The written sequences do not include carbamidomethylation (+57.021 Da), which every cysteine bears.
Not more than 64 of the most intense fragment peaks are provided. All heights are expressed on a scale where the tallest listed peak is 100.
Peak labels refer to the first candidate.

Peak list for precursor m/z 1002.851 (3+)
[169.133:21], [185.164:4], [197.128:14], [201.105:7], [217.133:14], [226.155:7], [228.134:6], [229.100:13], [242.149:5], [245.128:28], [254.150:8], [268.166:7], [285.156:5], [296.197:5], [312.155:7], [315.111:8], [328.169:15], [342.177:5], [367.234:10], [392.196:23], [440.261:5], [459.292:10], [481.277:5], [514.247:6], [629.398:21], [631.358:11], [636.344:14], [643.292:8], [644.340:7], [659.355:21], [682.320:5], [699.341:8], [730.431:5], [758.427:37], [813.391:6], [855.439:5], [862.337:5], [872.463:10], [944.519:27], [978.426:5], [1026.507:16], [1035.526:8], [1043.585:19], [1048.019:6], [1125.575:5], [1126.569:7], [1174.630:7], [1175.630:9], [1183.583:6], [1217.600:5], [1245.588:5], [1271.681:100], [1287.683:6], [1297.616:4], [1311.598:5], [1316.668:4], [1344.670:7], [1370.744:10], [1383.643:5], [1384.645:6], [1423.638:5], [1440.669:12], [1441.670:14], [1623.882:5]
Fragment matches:
459.292,y4
629.398,y6
944.519,y8
1043.585,y9
1174.630,y10
1271.681,y11
636.344,y11²⁺
1370.744,y12
1623.882,y15
245.128,b2
392.196,b3
659.355,b6
758.427,b7
872.463,b8
1035.526,b9
1383.643,b12
1440.669,b13
855.439,b8-NH3
1423.638,b13-NH3
217.133,a2
631.358,a6
730.431,a7
169.133,PV-CO internal
197.128,PV internal
201.105,PM-CO internal
228.134,LN internal
229.100,PM internal
254.150,GPV internal
268.166,PGL internal
285.156,GLN internal
296.197,PVV internal
328.169,VPM internal
367.234,PGLV internal
481.277,PGLVN internal
514.247,PMVW internal
643.292,PMVWE internal
644.340,PGLVNY internal
1175.630,y10 iso1
1384.645,b12 iso1
1441.670,b13 iso1
Proposed sequence: PFFPGLVNYM[Oxidation]NSGPVVPMVWEGLNVVK
Probability correct: 0.99
PTMs: oxidation on M10
Chemical formula: C142H212N32O36S2
Calculated monoisotopic mass: 3005.5183 Da
Matched intensity: 79%
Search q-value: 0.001
Precursor neutral mass: 3005.531 Da

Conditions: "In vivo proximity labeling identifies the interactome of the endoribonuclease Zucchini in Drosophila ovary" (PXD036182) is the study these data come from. Organism(s): Drosophila melanogaster. Conditions of this sample: material: ovary; genotype: transgenic Zucchini-TurboID; treatment: bait: Zucchini-TurboID; extract: streptavidin-enriched biotinylated peptides. Proteolysis was carried out with trypsin. Fragment spectra were generated by HCD and measured on Orbitrap Eclipse.